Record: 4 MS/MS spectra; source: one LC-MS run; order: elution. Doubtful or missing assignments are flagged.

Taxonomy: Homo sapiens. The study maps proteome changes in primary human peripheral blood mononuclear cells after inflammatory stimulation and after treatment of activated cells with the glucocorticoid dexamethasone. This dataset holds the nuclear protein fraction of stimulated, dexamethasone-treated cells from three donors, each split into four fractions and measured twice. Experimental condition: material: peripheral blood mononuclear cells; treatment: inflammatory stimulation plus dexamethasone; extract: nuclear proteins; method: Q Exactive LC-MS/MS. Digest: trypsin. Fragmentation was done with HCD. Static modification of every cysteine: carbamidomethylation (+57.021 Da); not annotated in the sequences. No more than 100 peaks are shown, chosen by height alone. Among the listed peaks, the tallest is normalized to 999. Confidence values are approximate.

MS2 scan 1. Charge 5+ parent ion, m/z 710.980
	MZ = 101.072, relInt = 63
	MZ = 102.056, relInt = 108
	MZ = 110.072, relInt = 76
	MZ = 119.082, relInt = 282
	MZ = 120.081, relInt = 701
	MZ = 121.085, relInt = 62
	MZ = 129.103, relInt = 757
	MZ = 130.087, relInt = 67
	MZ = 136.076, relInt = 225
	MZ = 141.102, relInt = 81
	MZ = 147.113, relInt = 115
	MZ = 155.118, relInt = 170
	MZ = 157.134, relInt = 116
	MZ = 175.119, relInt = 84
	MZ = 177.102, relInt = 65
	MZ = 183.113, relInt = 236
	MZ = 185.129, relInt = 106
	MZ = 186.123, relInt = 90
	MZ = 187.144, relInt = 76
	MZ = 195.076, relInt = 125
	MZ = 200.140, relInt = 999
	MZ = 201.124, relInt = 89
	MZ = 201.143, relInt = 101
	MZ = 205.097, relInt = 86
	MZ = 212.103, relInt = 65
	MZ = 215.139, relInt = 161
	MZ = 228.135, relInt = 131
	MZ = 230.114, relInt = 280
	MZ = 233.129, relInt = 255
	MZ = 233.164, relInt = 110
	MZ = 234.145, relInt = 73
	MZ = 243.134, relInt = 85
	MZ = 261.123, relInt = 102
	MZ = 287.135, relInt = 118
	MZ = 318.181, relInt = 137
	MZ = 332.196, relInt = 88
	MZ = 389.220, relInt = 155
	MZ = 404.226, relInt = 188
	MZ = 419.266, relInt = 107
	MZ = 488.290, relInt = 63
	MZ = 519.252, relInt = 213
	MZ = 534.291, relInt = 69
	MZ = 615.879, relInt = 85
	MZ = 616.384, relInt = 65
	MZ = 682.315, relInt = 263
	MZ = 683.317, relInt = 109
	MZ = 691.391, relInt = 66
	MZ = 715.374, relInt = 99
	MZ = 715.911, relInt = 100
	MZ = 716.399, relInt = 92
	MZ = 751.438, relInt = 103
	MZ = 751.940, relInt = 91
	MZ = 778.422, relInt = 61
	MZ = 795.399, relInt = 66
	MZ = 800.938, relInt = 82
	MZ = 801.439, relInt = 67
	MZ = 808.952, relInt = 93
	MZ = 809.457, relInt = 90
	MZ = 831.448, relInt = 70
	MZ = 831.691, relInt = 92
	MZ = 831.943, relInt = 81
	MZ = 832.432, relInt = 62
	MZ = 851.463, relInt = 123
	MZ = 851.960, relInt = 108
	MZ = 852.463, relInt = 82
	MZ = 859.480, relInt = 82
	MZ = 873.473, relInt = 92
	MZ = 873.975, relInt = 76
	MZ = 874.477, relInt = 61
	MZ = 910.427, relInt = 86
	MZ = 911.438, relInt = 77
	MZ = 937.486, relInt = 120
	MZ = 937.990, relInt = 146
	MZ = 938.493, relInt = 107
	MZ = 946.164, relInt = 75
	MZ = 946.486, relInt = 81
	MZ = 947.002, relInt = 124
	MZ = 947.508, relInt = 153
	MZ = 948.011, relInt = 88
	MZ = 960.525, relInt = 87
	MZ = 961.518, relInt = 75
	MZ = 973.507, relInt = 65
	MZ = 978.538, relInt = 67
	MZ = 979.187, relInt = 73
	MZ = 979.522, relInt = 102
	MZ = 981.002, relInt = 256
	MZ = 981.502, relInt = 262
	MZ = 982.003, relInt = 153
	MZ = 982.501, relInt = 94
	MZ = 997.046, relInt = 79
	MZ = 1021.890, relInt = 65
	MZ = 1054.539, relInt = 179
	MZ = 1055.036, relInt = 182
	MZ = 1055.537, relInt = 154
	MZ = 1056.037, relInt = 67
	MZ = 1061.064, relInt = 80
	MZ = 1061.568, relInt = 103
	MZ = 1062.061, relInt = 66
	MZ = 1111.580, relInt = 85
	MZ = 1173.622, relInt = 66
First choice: NLPYKVTQ(+0.98)DELKEVFEDAAEIRLVSKDGKSK - 40% or NLPYKVTQDELKEVFEDAAEIRLVSKDGKSK isolated at M+1 - 40% or N(+0.98)LPYKVTQDELKEVFEDAAEIRLVSKDGKSK - 20%
Taxon: Homo sapiens
Assignments for the first candidate:
147.113,y1
234.145,y2
534.291,y5
615.879,y11^2+
751.438,y14^2+
808.952,y15^2+
873.473,y16^2+
947.002,y17^2+
1061.064,y19^2+
946.164,y25^3+
228.135,b2
129.103,y1-18
130.087,y1-17
200.140,a2
389.220,PYK internal
488.290,PYKV internal
102.056,imm(E)
120.081,imm(F)
136.076,imm(Y)
121.085,imm(F) isotope
201.143,a2 isotope
616.384,y11^2+ isotope
751.940,y14^2+ isotope
809.457,y15^2+ isotope
873.975,y16^2+ isotope
874.477,y16^2+ 2nd isotope
947.508,y17^2+ isotope
948.011,y17^2+ 2nd isotope
1061.568,y19^2+ isotope
1062.061,y19^2+ 2nd isotope

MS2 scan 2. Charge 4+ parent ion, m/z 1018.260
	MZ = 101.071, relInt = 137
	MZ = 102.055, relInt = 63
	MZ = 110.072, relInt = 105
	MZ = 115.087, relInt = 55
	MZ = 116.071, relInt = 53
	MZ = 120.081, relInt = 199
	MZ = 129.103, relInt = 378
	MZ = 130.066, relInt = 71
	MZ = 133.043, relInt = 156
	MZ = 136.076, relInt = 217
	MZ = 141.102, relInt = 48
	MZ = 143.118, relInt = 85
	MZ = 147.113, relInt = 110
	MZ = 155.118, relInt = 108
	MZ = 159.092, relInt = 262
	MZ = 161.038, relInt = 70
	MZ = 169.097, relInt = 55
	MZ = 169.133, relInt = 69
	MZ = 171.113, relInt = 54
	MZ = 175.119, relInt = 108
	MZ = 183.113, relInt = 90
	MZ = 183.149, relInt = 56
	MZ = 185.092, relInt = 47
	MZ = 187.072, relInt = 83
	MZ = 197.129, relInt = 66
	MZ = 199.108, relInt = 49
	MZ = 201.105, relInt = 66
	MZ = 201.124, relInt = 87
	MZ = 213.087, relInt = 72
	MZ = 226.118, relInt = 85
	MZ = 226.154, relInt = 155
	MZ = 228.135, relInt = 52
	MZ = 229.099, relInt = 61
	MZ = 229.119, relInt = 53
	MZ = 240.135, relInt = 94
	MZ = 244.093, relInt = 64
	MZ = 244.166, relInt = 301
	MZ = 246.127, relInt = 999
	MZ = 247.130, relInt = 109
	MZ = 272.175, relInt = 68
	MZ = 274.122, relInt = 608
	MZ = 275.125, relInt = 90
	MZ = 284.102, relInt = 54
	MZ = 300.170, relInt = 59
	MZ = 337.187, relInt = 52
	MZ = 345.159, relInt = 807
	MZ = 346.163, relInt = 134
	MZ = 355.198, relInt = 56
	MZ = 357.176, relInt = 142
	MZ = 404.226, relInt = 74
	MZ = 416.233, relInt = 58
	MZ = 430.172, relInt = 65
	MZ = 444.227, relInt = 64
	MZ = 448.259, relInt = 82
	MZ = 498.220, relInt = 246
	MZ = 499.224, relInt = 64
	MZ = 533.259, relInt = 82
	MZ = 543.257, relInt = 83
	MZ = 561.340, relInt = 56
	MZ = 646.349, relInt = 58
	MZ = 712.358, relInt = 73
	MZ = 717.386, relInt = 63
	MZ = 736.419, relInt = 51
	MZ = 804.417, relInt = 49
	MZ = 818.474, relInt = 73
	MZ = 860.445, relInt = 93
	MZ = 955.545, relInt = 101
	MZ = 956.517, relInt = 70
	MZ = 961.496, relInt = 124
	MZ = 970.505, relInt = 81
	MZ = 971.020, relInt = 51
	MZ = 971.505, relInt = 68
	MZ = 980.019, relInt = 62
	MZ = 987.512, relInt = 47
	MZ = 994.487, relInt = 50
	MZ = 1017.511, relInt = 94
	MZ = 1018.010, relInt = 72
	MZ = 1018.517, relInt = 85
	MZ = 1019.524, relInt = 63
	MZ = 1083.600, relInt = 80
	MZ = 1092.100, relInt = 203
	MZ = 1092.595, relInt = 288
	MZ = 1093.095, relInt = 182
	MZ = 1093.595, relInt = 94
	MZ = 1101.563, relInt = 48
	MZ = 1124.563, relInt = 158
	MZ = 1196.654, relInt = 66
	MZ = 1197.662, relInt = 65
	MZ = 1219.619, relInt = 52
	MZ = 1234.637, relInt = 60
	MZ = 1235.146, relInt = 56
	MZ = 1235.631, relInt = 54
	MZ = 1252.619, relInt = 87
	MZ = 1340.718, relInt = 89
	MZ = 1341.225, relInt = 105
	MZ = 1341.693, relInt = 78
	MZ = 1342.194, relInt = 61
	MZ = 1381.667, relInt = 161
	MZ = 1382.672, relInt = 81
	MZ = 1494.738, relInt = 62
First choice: CIAVGESDGSIWNPDGIDPKELEDFKLQHGSILGFPK isolated at M+1 - 90%
Calculated monoisotopic mass: 4067.9939 Da
Assignments:
147.113,y1
244.166,y2
448.259,y4
561.340,y5
818.474,y8
955.545,y9
1083.600,y10
736.419,y13^2+
1092.100,y19^2+
1340.718,y24^2+
274.122,b2
345.159,b3
444.227,b4
129.103,y1-18
226.154,y2-18
970.505,y17-18^2+
971.020,y17-17^2+
133.043,a1
246.127,a2
416.233,a4
1018.010,precursor^4+
143.118,AV-28 internal
171.113,AV internal
183.113,SI-18 internal
185.092,PD-28 internal
187.072,GE internal
201.124,SI internal
213.087,PD internal
228.135,AVG internal
229.119,ID internal
272.175,IW-28 internal
300.170,IW internal
337.187,PKE-18 internal
355.198,PKE internal
357.176,AVGE internal
498.220,PDGID internal
101.071,imm(Q)
102.055,imm(E)
110.072,imm(H)
120.081,imm(F)
159.092,imm(W)
247.130,a2 isotope
275.125,b2 isotope
346.163,b3 isotope
499.224,PDGID internal isotope
1092.595,y19^2+ isotope
1093.095,y19^2+ 2nd isotope
1093.595,y19^2+ 3rd isotope
1341.225,y24^2+ isotope

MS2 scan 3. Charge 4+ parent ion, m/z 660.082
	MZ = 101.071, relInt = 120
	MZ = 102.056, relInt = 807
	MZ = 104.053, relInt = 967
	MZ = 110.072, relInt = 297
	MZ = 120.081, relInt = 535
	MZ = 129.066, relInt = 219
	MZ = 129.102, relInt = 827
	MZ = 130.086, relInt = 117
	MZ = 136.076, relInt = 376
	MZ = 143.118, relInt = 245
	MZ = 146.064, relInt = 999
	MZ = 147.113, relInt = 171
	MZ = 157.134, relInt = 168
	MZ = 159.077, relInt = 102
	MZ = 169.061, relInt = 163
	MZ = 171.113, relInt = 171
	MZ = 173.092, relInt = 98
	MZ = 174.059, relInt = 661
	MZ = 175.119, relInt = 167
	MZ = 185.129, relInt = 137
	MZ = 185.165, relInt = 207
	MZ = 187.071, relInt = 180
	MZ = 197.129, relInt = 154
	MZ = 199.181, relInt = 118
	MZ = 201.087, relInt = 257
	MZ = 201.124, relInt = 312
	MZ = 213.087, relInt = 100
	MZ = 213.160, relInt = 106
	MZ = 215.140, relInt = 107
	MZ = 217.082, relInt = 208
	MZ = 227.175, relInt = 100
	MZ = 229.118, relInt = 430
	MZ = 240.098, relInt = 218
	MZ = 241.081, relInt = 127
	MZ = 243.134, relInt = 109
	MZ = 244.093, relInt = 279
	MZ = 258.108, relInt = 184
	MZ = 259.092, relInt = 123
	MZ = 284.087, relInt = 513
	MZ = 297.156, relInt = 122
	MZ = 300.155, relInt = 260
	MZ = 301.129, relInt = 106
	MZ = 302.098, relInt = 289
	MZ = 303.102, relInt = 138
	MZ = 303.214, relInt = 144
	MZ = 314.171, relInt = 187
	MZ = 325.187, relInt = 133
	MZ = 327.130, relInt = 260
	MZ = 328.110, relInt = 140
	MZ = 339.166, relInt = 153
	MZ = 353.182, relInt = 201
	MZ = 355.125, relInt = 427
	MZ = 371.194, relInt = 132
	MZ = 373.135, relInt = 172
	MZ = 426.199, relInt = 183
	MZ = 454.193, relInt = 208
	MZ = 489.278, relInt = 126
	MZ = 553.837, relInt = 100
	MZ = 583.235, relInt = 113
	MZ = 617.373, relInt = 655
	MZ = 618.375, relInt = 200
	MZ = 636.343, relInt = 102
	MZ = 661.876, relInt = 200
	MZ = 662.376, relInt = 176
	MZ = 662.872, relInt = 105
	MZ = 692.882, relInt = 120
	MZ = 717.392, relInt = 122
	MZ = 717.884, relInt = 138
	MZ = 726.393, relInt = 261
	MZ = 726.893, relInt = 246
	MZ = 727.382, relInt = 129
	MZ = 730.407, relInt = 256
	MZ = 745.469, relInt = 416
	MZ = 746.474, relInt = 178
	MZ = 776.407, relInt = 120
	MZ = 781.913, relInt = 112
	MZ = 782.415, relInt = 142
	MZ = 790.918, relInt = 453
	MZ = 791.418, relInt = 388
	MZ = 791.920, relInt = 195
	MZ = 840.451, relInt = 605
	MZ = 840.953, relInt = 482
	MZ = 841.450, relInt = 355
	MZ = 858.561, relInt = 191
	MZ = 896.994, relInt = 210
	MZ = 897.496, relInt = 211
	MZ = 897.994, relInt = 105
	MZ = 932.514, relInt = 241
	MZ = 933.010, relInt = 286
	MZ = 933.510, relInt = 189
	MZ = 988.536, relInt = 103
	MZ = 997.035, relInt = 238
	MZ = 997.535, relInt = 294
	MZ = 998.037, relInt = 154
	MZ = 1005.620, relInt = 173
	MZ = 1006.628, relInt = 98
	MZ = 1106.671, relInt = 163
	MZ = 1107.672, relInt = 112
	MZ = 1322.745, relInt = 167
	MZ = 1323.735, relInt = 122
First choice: (+42.01)-MEGDAVEAIVEESETFIKGKERK - 99%
Calculated monoisotopic mass: 2636.3003 Da | Taxon: Homo sapiens
Assignments:
147.113,y1
303.214,y2
617.373,y5
745.469,y6
1005.620,y8
1106.671,y9
553.837,y9^2+
1322.745,y11
661.876,y11^2+
726.393,y12^2+
790.918,y13^2+
840.451,y14^2+
896.994,y15^2+
932.514,y16^2+
997.035,y17^2+
174.059,b1
129.102,y1-18
130.086,y1-17
717.392,y12-18^2+
717.884,y12-17^2+
781.913,y13-18^2+
146.064,a1
244.093,GDA internal
284.087,EGD-18 internal
300.155,AVE internal
302.098,EGD internal
314.171,EAI internal
371.194,AVEA internal
373.135,EGDA internal
102.056,imm(E)
104.053,imm(M)
120.081,imm(F)
303.102,EGD internal isotope
618.375,y5 isotope
662.376,y11^2+ isotope
662.872,y11^2+ 2nd isotope
726.893,y12^2+ isotope
746.474,y6 isotope
782.415,y13-18^2+ isotope
791.418,y13^2+ isotope
791.920,y13^2+ 2nd isotope
840.953,y14^2+ isotope
841.450,y14^2+ 2nd isotope
897.496,y15^2+ isotope
897.994,y15^2+ 2nd isotope
933.010,y16^2+ isotope
933.510,y16^2+ 2nd isotope
997.535,y17^2+ isotope
998.037,y17^2+ 2nd isotope
1006.628,y8 isotope
1107.672,y9 isotope

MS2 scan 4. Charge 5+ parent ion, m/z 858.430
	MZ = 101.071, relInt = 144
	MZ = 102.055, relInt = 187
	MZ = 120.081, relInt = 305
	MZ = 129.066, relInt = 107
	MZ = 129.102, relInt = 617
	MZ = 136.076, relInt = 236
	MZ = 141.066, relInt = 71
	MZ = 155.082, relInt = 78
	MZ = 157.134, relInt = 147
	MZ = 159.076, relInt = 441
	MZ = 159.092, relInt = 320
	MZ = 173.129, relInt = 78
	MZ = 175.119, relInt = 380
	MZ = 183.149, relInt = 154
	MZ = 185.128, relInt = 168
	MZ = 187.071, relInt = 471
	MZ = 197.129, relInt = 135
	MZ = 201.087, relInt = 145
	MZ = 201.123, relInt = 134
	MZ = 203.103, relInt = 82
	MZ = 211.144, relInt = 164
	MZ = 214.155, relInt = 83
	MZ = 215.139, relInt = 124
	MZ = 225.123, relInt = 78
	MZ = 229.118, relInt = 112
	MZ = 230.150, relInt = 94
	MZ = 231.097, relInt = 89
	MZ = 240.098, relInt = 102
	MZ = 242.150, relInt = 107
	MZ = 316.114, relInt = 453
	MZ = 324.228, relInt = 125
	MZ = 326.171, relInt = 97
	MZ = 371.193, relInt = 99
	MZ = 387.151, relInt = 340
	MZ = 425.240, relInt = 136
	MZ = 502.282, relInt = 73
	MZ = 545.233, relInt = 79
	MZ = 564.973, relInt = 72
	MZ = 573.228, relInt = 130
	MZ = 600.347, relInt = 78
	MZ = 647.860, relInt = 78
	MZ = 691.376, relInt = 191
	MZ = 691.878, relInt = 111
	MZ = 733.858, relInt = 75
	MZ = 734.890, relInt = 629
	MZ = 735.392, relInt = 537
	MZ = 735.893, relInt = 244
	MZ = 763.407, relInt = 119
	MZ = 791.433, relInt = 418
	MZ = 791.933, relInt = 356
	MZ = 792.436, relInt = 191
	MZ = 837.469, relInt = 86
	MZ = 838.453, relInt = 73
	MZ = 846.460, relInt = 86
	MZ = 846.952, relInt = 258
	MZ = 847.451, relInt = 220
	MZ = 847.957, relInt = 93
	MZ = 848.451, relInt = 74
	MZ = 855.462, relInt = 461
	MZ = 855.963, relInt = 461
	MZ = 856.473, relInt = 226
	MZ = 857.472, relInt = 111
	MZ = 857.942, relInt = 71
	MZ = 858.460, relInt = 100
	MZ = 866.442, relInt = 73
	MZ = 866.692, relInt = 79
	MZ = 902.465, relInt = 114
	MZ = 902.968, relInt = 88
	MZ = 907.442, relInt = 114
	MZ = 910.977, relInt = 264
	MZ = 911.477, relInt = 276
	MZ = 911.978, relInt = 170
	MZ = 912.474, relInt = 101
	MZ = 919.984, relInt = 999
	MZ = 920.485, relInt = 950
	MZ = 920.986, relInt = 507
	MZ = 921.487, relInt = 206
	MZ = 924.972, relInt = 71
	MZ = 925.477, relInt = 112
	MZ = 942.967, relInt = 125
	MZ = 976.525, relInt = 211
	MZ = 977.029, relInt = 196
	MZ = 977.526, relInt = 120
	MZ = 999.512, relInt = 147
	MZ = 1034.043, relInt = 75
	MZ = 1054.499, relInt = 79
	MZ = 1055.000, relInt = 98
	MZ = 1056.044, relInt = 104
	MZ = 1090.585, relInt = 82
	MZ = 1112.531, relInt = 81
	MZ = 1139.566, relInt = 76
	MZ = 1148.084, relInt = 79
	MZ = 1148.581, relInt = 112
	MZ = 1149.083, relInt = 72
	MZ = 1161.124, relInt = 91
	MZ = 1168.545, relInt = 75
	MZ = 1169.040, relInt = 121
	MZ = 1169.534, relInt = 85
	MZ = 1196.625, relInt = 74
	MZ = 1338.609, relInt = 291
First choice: DAEAWFNEKSKELTTEIDNNIEQISSYKSEITELRR isolated at M+1 - 90%
Calculated monoisotopic mass: 4286.0979 Da | Taxon: Homo sapiens
Assignments:
175.119,y1
502.282,y8^2+
647.860,y10^2+
691.376,y11^2+
734.890,y12^2+
791.433,y13^2+
855.462,y14^2+
919.984,y15^2+
976.525,y16^2+
1090.585,y18^2+
1148.084,y19^2+
187.071,b2
316.114,b3
387.151,b4
573.228,b5
1054.499,b18^2+
1168.545,b20^2+
846.460,y14-18^2+
846.952,y14-17^2+
910.977,y15-18^2+
1139.566,y19-17^2+
159.076,a2
545.233,a5
173.129,IS-28 internal
197.129,LT-18 internal
201.087,AE internal
201.123,IS internal
203.103,TT internal
214.155,QI-28 internal
215.139,LT internal
229.118,ID internal
231.097,TE internal
242.150,QI internal
371.193,IEQ internal
101.071,imm(Q)
102.055,imm(E)
120.081,imm(F)
136.076,imm(Y)
159.092,imm(W)
691.878,y11^2+ isotope
735.392,y12^2+ isotope
735.893,y12^2+ 2nd isotope
791.933,y13^2+ isotope
792.436,y13^2+ 2nd isotope
847.451,y14-17^2+ isotope
847.957,y14-17^2+ 2nd isotope
855.963,y14^2+ isotope
911.477,y15-18^2+ isotope
911.978,y15-18^2+ 2nd isotope
912.474,y15-18^2+ 3rd isotope
920.485,y15^2+ isotope
920.986,y15^2+ 2nd isotope
921.487,y15^2+ 3rd isotope
977.029,y16^2+ isotope
977.526,y16^2+ 2nd isotope
1055.000,b18^2+ isotope
1148.581,y19^2+ isotope
1149.083,y19^2+ 2nd isotope
1169.040,b20^2+ isotope
1169.534,b20^2+ 2nd isotope